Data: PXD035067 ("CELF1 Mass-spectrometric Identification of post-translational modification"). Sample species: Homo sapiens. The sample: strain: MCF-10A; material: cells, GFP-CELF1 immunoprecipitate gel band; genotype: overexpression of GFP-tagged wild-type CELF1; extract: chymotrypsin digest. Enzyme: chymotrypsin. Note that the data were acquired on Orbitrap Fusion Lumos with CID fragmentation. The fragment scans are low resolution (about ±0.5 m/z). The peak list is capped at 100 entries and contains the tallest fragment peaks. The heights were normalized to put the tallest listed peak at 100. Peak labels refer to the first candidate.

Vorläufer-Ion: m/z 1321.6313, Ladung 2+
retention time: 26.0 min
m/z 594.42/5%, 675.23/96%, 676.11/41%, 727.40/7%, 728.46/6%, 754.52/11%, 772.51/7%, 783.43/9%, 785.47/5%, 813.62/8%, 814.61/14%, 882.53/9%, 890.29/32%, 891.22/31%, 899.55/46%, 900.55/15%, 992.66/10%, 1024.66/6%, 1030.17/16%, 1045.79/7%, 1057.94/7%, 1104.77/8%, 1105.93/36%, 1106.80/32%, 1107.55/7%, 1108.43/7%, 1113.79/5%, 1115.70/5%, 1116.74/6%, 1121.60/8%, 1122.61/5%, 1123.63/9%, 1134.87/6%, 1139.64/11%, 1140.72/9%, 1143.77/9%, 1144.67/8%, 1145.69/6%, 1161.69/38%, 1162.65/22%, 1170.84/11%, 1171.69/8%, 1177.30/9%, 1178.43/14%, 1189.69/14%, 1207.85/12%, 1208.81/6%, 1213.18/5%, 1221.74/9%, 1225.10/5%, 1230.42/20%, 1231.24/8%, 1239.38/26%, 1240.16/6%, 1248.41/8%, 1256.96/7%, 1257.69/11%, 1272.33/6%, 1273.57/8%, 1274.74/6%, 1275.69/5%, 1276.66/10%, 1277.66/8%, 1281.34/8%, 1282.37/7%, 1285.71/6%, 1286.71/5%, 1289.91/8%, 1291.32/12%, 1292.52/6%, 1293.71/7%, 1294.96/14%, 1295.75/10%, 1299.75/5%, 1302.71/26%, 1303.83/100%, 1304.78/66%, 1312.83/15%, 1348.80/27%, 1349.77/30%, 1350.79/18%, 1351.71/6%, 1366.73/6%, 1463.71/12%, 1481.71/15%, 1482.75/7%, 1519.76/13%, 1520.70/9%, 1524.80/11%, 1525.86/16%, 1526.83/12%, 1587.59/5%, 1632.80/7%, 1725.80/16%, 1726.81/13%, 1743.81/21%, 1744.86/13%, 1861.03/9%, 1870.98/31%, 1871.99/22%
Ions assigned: {"y6+": 785.47, "y7+ +N": 899.55, "y9+ +FD": 1161.69, "y10+ +D": 1276.66, "y13+ +GGE": 1519.76, "y14+ +L": 1632.80, "y16+ +TH": 1870.98, "y21++": 1143.77, "y22++ +K": 1207.85, "b8+": 772.51, "b11+ +THL": 1123.63, "b14+ +GGE": 1366.73, "b15+ +D": 1481.71, "b17+ +FD": 1743.81, "b22++": 1170.84, "b23++ +H": 1239.38, "y7-NH3+": 882.53, "b8-H2O+": 754.52, "b10-H2O+": 992.66, "b14-H2O+": 1348.80, "b15-H2O+": 1463.71, "b17-H2O+": 1725.80, "prec-H2O++": 1312.83, "y7+ M+1": 900.55, "y10+ M+1": 1277.66, "b15+ M+1": 1482.75, "y13+ M+1": 1520.70, "b17+ M+1": 1744.86, "y16+ M+1": 1871.99}
What it could be:
#1 EVKATAGDTHLGGEDFDNRLVNHF: 99%
PTMs: none; Chemical formula: C114H172N34O39; Precursor error: -1.5 ppm; Explained intensity: 30%; Backbone bonds with an ion: 11 of 23; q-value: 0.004; Order not shown by the fragments: E1-V2, A4-D8, T9-H10, G12-E14, F16-D17, R19-N22